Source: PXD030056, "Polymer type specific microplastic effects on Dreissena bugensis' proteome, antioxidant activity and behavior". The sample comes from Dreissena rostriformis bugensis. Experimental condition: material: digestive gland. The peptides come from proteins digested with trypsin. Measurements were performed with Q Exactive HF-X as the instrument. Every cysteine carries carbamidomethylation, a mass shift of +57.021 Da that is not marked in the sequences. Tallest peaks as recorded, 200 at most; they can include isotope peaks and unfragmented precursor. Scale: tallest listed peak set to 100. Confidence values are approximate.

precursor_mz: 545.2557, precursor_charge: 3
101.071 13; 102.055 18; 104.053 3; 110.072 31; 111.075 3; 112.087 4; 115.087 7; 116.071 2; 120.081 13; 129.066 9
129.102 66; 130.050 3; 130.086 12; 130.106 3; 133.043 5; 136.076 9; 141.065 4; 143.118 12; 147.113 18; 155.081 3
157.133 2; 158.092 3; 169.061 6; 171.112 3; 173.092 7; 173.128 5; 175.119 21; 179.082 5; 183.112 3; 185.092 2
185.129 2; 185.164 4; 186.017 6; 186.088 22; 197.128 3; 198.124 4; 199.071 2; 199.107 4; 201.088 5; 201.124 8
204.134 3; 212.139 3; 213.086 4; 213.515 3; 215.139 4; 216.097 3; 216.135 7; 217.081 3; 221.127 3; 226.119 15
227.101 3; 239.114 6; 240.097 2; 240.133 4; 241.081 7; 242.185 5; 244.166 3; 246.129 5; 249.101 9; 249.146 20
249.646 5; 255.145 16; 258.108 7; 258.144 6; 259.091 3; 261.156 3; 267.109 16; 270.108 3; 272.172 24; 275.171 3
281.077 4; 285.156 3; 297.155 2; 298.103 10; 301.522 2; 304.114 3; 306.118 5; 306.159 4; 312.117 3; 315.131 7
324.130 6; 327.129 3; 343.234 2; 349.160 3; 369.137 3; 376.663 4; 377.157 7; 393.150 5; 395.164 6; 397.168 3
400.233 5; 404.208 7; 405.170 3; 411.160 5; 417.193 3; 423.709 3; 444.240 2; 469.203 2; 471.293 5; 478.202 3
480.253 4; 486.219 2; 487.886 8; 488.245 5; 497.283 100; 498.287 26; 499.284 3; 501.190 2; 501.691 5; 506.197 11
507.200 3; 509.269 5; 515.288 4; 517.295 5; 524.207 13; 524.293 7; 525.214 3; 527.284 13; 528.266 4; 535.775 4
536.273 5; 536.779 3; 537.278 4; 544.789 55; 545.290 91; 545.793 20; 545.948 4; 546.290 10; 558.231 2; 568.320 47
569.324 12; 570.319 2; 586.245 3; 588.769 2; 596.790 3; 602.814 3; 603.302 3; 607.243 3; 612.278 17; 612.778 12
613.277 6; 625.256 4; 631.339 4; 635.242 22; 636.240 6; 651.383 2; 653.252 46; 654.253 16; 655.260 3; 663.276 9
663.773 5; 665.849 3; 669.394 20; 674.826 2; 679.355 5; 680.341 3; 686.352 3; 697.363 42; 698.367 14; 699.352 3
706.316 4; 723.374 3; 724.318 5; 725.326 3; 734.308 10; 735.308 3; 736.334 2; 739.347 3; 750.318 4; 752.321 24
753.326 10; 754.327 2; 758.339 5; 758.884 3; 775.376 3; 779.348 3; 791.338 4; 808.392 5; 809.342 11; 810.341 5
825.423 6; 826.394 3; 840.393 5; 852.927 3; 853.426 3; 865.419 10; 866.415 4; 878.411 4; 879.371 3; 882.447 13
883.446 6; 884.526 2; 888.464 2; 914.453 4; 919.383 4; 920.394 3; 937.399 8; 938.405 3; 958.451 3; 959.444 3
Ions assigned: y4 (497.283); y5 (568.320); b6 (653.252); y6 (697.363); imm. H (110.072); y4 isotope (498.287); b7 (752.321); y2 (272.172); b6-H2O (635.242); internal GQ (186.088); y1 (175.119); y4(2+) (249.146); a1 (102.055); y2-NH3 (255.145); b6 isotope (654.253); b2 (267.109); internal PQ (226.119); y6 isotope (698.367); y8 (882.447); b5 (524.207); imm. Q (101.071); y5 isotope (569.324); b8 (809.342); b5-H2O (506.197); b7-H2O (734.308); b7 isotope (753.326); y8-NH3 (865.419); b2-H2O (249.101); internal GA (129.066); b9 (937.399); internal EE-H2O (241.081); b4-H2O (377.157); internal GQE (315.131); y7-H2O(2+) (404.208); internal QE (258.108); internal AE-CO (173.092); b3 (324.130); b4 (395.164); y8 isotope (883.446); b6-H2O isotope (636.240); y7 (825.423); a2 (239.114); internal AE (201.088); y3 (400.233); b8 isotope (810.341); y7-NH3 (808.392); y6-H2O (679.355); b3-H2O (306.118); y4(2+) isotope (249.646); y4-NH3 (480.253); y8-NH3 isotope (866.415); b9-H2O (919.383); b7(2+) (376.663); internal PQ-CO (198.124); b8-H2O (791.338); a6 (625.256); imm. R-NH3 (112.087); b6(2+) (327.129); b9 isotope (938.405); y1-NH3 (158.092); b5 isotope (525.214); internal VGQ (285.156); b7-H2O isotope (735.308); internal EE (259.091); b9-H2O isotope (920.394); imm. H isotope (111.075); b6 2nd isotope (655.260); y6-NH3 (680.341); b5-H2O isotope (507.200); b7 2nd isotope (754.327); internal QE-H2O (240.097); b9(2+) (469.203); internal APQ (297.155)
ID: EHGAEEVGQEAPQPR, probability 0.99
Formula: C67H104N22O26
Theoretical neutral mass: 1632.7492 Da
Explained intensity: 52%
Cleavages seen: 13 of 14
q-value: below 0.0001